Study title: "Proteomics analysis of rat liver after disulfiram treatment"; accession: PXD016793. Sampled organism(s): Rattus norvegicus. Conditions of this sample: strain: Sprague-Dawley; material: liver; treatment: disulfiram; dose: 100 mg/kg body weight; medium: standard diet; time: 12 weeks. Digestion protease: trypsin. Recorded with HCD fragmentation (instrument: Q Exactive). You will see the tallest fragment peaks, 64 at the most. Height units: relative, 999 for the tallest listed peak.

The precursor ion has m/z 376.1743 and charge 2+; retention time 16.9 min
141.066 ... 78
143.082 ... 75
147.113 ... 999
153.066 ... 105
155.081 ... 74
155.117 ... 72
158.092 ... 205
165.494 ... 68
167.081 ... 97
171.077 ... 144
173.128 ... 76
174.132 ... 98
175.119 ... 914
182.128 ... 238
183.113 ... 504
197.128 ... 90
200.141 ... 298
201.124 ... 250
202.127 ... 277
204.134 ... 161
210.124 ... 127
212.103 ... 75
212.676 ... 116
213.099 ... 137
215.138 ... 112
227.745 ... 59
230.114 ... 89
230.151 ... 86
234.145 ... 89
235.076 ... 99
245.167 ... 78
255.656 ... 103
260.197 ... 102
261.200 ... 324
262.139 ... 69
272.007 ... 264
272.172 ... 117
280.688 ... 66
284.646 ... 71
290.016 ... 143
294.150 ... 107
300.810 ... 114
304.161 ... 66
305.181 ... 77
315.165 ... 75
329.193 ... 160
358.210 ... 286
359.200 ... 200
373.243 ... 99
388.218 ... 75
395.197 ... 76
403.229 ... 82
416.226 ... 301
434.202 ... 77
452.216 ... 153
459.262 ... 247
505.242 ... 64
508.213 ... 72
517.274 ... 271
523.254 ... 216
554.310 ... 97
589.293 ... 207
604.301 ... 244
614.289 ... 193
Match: M[+15.9949]STSGPR
Est. probability: 99%
Matched intensity: 23%
Observed mass: 750.334 Da
Stretches of unproven order: none
Identified fragments: 175.119 (y1), 416.226 (y4), 517.274 (y5), 604.301 (y6), 158.092 (y1-17), 329.193 (y3), 171.077 (b2-64), 272.172 (y2), 235.076 (b2)